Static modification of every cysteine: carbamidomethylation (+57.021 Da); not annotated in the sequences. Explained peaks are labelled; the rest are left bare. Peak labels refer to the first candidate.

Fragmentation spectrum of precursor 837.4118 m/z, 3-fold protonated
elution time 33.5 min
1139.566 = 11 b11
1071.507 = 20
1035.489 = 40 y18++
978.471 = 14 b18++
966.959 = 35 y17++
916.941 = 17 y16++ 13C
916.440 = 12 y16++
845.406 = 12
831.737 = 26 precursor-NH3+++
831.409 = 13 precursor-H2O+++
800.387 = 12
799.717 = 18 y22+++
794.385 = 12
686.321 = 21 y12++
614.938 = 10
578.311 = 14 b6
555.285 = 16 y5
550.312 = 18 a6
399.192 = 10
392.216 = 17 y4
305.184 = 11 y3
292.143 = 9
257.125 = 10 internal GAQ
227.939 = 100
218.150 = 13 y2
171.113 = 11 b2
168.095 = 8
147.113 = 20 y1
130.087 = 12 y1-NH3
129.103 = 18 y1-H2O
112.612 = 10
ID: LGAQAHTFVVDCSNREGIYSSAK - 90%
Calculated mass: 2509.2020 Da; Explained intensity: 64%; Bonds covered: 11 of 22; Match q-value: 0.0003; Source protein: Estradiol 17-beta-dehydrogenase 11 (HSD17B11, G5BSU9); Residues: 83-105; Taxon: Heterocephalus glaber; Observed mass: 2509.214 Da; Order not fixed by the main ion series: A3-A5, F8-D11, C12-I18

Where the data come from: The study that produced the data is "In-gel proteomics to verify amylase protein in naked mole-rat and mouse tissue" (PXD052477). Species in the dataset: Mus musculus and Heterocephalus glaber. Sample details: extract: in-gel tryptic digest. The peptides come from proteins digested with trypsin. The fragmentation method was HCD, and the measurements were made on Orbitrap Exploris 480.